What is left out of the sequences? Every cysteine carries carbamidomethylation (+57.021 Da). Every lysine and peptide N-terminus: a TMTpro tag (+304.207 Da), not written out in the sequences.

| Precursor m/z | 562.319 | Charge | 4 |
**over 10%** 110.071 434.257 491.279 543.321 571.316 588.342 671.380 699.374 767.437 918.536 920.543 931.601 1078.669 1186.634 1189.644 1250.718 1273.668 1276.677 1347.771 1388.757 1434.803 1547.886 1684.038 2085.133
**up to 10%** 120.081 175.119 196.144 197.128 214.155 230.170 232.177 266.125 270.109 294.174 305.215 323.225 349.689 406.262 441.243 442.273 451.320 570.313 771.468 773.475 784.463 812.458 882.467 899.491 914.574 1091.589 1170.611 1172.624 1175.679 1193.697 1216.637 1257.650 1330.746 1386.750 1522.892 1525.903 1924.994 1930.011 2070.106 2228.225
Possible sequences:
1. EHQISPGDFPNLKR [secure, 99%]
Mods: only the fixed ones | Chemical formula: C88[13C]14H162N24[15N]4O28 | Theoretical neutral mass: 2245.2464 Da | Matched intensity: 63% | Backbone bonds with an ion: 10 of 13 | Species: Rattus norvegicus | Precursor neutral mass: 2245.247 Da
Ions assigned: 110.071 H immonium, 120.081 F immonium, 175.119 y1, 266.125 internal HQ, 270.109 internal PGD, 305.215 whole tag, 406.262 a1, 434.257 b1, 441.243 b5-H2O++, 543.321 a2, 571.316 b2, 588.342 y7-H2O++, 671.380 a3, 699.374 b3, 784.463 a4, 812.458 b4, 882.467 b5-NH3, 899.491 b5, 914.574 y5-NH3, 931.601 y5, 1078.669 y6, 1175.679 y7-H2O, 1193.697 y7, 1250.718 y8, 1330.746 y9-NH3, 1347.771 y9, 1434.803 y10, 1547.886 y11

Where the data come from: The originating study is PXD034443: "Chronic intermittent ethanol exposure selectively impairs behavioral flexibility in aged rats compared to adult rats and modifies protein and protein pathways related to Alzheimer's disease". The sample was taken from Rattus norvegicus. Experimental condition: material: hippocampus; time: aged (70 weeks old at start); tmt mix: ethanol gavage and water gavage rats; fraction: 4. Cleavage enzyme: trypsin. The instrument used was Q Exactive HF.